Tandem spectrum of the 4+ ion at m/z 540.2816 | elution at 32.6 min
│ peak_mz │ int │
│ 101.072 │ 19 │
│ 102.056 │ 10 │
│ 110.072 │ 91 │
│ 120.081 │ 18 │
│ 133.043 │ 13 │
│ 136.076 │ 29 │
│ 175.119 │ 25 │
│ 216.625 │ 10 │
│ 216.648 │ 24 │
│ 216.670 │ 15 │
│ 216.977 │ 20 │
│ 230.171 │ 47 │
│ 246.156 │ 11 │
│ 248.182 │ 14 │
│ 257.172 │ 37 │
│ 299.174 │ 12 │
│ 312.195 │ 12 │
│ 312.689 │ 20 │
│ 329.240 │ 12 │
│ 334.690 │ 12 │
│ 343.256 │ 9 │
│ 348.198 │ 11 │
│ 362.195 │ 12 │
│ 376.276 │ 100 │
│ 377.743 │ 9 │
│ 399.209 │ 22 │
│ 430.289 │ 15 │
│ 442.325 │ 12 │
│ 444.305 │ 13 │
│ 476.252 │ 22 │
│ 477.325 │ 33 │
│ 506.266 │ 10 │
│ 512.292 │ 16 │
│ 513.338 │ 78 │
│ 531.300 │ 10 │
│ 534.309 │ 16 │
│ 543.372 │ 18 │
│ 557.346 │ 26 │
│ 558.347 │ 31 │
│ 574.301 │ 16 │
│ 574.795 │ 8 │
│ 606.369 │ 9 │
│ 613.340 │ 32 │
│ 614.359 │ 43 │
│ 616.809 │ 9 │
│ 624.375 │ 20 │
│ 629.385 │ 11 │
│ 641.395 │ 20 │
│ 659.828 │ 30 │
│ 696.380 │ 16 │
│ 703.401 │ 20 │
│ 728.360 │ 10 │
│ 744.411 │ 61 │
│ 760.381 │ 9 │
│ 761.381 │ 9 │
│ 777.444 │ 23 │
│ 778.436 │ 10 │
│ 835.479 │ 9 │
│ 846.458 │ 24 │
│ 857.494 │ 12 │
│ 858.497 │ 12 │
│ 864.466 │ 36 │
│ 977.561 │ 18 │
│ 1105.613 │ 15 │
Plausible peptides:
1) (+229.16)-ISLC(+57.02)HGNPTFSSETK(+229.16) with a sodium ion in place of a proton (+21.982 Da) (unlocalised), strong
What each peak is:
376.276: y1+
110.072: imm H
230.171: tag ion
477.325: y2+
659.828: y10++
703.401: b4+
543.372: b3+
120.081: imm F
574.301: y8++
430.289: b2+
133.043: imm C(cam)
506.266: b7++
728.360: y11++
343.256: b1+

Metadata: Derived from Rattus norvegicus. Recorded for this sample: material: adenohypophysis; multiplexed conditions: negative control and GnRH (gonadorelin) treated. Digest: trypsin. Peptides were fragmented with HCD and the spectra were recorded on Q Exactive HF.